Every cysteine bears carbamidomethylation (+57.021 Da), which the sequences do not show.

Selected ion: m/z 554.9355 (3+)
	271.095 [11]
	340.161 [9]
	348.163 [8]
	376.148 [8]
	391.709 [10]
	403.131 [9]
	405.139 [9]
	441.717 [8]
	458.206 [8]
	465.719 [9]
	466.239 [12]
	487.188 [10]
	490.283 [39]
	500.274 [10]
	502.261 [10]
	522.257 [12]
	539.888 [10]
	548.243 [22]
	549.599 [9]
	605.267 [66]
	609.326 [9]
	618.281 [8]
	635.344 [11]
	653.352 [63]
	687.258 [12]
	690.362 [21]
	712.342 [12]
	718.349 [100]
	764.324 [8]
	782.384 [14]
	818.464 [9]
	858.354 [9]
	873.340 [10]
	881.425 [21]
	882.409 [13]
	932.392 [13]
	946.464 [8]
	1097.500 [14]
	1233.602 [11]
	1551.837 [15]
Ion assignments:
490.283	y_4
548.243	b_5
605.267	b_6
635.344	y_5-H2O
653.352	y_5
718.349	b_7
782.384	y_6
881.425	b_8
Leading candidate: [Glu->pyro-Glu]-ELGEHGLYEYTELK
Match confidence: 40%
Other possibilities: something unlisted (prob. 60%)
Observed mass: 1661.785 Da

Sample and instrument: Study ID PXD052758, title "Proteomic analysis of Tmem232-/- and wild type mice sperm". The sample was prepared from Mus musculus. Conditions of this sample: material: sperm from caudal epididymis; time: 8 weeks old; multiplexed genotypes: Tmem232 knockout and wild type. Enzyme: trypsin. Measurements were performed with timsTOF Pro as the instrument. Multiply charged fragments may be listed at their singly charged m/z, since the data were charge-deconvoluted.